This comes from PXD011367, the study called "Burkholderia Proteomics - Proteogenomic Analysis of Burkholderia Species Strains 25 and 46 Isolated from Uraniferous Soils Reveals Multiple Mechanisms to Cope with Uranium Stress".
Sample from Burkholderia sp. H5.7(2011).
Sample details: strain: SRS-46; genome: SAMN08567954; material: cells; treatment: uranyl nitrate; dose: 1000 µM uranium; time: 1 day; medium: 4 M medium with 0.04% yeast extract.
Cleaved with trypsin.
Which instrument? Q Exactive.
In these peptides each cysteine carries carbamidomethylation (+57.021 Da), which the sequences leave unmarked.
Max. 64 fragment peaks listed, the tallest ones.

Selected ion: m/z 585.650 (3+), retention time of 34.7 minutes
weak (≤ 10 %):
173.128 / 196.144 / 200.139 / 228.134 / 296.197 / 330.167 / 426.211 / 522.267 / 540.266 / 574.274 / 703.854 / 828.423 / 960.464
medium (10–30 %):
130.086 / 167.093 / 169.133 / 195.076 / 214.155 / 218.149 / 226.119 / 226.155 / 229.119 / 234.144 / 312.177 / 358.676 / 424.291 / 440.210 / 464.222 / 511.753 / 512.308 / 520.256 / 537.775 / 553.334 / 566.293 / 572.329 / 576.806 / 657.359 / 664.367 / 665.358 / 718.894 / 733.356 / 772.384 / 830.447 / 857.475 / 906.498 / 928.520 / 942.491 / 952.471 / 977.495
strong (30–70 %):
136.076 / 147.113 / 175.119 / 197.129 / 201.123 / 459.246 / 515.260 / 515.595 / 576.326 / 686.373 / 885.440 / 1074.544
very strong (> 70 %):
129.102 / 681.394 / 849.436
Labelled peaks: 175.12 y1+, 312.18 y2+, 459.25 y3+, 572.33 y4+, 686.37 y5+, 849.44 y6+, 977.50 y7+, 1074.54 y8+, 537.78 y8++, 226.16 b2+, 424.29 b4+, 553.33 b5+, 681.39 b6+, 906.50 b8+, 960.46 y7-NH3+, 664.37 b6-NH3+, 296.20 internal PVV, 136.08 imm(Y)
Assignment: KPVVEQPQYNLFHR
How sure: almost certain
Modified residues: none | Calculated mass: 1753.9264 Da | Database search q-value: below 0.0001 | Neutral mass: 1753.928 Da